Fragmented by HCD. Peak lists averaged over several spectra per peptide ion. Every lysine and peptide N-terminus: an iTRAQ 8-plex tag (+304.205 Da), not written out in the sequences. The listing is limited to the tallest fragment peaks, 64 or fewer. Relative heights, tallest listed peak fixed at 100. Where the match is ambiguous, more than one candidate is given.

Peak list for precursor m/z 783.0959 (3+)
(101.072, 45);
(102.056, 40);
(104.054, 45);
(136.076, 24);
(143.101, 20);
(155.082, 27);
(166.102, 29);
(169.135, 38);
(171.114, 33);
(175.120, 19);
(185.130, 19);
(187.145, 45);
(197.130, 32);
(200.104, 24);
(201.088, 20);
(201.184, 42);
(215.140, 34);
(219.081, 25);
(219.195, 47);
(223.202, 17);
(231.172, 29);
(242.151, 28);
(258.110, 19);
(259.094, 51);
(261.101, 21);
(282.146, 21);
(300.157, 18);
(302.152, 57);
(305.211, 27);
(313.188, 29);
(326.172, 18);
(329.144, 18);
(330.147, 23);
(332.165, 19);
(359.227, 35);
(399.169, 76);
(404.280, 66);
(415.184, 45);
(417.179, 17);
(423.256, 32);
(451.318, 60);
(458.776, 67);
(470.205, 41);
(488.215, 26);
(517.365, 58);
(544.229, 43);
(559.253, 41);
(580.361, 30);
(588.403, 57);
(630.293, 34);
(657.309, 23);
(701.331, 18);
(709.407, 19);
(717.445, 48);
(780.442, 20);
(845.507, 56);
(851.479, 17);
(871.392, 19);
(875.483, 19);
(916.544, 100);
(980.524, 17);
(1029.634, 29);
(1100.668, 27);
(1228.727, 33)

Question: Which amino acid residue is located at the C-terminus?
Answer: V, valine.

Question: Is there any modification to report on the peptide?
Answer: No, none to report.

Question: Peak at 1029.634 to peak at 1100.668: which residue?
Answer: The observed gap, 71.034, agrees with the residue mass of alanine (A), 71.037.

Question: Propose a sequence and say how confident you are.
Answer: VLAEQALAQPTTDELMTLV - 99%

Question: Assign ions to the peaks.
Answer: 231.172 y2; 404.280 b1; 517.365 b2; 588.403 b3; 717.445 b4; 845.507 b5; 916.544 b6; 1029.634 b7; 1100.668 b8; 1228.727 b9; 282.146 internal PTT-H2O; 300.157 internal PTT; 313.188 internal QAL; 329.144 internal AEQ; 415.184 internal PTTD; 544.229 internal PTTDE; 657.309 internal PTTDEL; 101.072 imm(Q); 102.056 imm(E); 104.054 imm(M); 305.211 cleaved tag

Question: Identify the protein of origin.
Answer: Phosphoenolpyruvate-protein phosphotransferase (ptsI, P08839), residues 547 to 565.